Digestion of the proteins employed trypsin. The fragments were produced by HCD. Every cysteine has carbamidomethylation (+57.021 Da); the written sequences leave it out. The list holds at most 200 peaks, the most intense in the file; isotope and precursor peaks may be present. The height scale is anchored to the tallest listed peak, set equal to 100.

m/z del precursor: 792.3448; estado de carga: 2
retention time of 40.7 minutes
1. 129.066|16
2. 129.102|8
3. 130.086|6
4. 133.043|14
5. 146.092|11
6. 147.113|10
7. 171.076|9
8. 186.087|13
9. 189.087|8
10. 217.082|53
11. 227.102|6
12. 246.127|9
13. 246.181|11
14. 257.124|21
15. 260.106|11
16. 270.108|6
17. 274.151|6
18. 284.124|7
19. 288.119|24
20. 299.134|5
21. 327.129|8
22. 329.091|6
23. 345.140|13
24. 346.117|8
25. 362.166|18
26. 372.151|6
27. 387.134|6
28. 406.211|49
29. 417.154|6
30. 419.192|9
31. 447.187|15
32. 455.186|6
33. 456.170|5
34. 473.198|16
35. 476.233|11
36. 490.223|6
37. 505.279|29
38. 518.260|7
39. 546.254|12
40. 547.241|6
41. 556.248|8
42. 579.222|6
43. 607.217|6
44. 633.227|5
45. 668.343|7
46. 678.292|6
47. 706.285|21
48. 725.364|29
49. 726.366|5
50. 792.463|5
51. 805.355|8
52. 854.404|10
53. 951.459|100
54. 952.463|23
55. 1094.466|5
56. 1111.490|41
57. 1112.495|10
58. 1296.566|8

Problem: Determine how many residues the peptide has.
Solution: A total of 14 residues.

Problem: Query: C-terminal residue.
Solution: K, lysine.

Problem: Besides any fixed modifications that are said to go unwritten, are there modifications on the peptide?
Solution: No modifications to list.

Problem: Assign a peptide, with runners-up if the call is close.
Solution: TDAGQCPEGYVCVK
P(correct): 99%

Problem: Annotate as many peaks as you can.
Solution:
y1	147.11
y2	246.18
y3	406.21
y4	505.28
y5	668.34
y6	725.36
y7	854.40
y8	951.46
y8^2	476.23
y9	1111.49
y9^2	556.25
y11	1296.57
b2	217.08
b3	288.12
b4	345.14
b5	473.20
b6	633.23
y1-H2O	129.10
y1-NH3	130.09
y7-NH3^2	419.19
y9-NH3	1094.47
y9-H2O^2	547.24
b3-H2O	270.11
b4-H2O	327.13
b5-H2O	455.19
b5-NH3	456.17
a2	189.09
internal AG	129.07
internal GQ	186.09
internal PE	227.10
internal AGQ	257.12
internal VC	260.11
internal PEG	284.12
internal GQC	346.12
internal DAGQ	372.15
internal CPE	387.13
internal AGQC	417.15
internal PEGY	447.19
internal PEGYV	546.25
internal PEGYVC	706.29
Imm-C(cam)	133.04
y6 M+1	726.37
y8 M+1	952.46
y9 M+1	1112.50